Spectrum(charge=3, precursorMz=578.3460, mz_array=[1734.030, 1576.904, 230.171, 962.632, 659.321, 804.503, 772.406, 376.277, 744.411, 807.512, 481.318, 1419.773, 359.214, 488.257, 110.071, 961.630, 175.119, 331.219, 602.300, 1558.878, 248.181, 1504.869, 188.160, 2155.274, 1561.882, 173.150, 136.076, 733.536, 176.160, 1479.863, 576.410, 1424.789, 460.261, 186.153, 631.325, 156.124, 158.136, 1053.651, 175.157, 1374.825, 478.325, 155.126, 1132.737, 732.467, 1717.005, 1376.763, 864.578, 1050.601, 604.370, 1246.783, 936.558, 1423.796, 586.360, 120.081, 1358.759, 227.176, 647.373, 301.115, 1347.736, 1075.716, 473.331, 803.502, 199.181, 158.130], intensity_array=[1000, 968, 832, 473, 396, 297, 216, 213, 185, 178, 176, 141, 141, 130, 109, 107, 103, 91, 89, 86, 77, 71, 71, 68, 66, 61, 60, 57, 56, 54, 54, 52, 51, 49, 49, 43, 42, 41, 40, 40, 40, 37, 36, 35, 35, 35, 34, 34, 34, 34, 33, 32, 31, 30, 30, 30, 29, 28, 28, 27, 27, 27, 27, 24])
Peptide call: (tmt)-EENGIPMK(tmt)K(tmt)
Chance of being right: 0.99
Modifications: a TMT 6/10/11-plex tag on the N-terminus, a TMT 6/10/11-plex tag on K8 and a TMT 6/10/11-plex tag on K9
Theoretical neutral mass: 1732.0162 Da
Error: -0.0 ppm
Intensity explained: 37%
Bond coverage: 8 of 8
Neutral mass: 1732.016 Da
Peaks accounted for: 230.17 [cleaved tag], 301.12 [ENG internal], 331.22 [a1], 359.21 [b1], 376.28 [y1], 460.26 [a2], 481.32 [y4^2+], 488.26 [b2], 586.36 [PMK(tmt) internal], 602.30 [b3], 631.33 [a4], 659.32 [b4], 733.54 [y2], 744.41 [a5], 772.41 [b5], 864.58 [y3], 961.63 [y4], 1374.83 [y8]

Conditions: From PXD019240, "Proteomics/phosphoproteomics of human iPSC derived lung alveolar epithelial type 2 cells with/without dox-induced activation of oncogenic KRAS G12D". The sample under study is from Homo sapiens. Protease for the digest: trypsin. Mass spectrometer: Q Exactive HF-X. These are deconvoluted peaks, so an ion of higher charge, the precursor included, can appear at its 1+ m/z.